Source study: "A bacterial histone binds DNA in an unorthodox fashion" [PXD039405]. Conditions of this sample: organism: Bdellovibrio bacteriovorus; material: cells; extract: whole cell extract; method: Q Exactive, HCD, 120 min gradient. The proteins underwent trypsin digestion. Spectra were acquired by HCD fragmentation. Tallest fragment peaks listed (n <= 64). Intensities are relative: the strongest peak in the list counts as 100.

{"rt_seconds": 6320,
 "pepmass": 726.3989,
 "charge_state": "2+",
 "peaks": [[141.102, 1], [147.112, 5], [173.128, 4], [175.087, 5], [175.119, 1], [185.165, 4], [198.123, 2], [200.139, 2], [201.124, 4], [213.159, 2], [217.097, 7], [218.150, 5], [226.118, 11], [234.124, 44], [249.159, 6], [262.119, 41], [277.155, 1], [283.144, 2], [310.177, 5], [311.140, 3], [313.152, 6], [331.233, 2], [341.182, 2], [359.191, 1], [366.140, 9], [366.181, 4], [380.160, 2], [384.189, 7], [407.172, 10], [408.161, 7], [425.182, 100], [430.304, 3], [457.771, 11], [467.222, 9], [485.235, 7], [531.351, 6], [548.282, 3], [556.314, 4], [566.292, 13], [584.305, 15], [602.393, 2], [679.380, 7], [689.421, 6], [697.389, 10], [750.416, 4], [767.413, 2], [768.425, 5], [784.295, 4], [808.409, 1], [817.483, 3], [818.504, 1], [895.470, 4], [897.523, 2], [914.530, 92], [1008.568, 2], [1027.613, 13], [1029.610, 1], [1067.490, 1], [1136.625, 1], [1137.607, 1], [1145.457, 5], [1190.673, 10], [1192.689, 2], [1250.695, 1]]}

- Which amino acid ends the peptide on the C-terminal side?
  Residue: lysine (K).

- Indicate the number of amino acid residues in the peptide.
  It contains 13 residues.

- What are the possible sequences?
  NFYIPQSATVIAK [firm, 99%]

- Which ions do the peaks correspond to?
  147.112 = y1, 185.165 = int(VI-CO), 198.123 = int(PQ-CO), 200.139 = y2-H2O, 201.124 = y2-NH3, 213.159 = int(VI), 218.150 = y2, 226.118 = int(PQ), 234.124 = a2, 249.159 = int(YI-CO), 262.119 = b2, 277.155 = int(YI), 283.144 = int(FY-CO), 311.140 = int(FY), 313.152 = int(PQS), 331.233 = y3, 359.191 = int(SATV), 384.189 = int(PQSA), 407.172 = b3-H2O, 408.161 = b3-NH3, 425.182 = b3, 430.304 = y4, 457.771 = y9^2, 485.235 = int(PQSAT), 531.351 = y5, 584.305 = int(PQSATV), 602.393 = y6, 689.421 = y7, 817.483 = y8, 914.530 = y9, 1027.613 = y10, 1190.673 = y11

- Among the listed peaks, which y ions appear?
  y1, y2, y3, y4, y5, y6, y7, y8, y9, y10 and y11.

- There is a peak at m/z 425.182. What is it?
  At m/z 425.182: b3, corresponding to the first 3 residues (NFY), charge 1+.

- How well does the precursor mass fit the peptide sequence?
  Theory gives m/z 726.3983; the error is then +0.8 ppm.

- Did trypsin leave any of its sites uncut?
  No.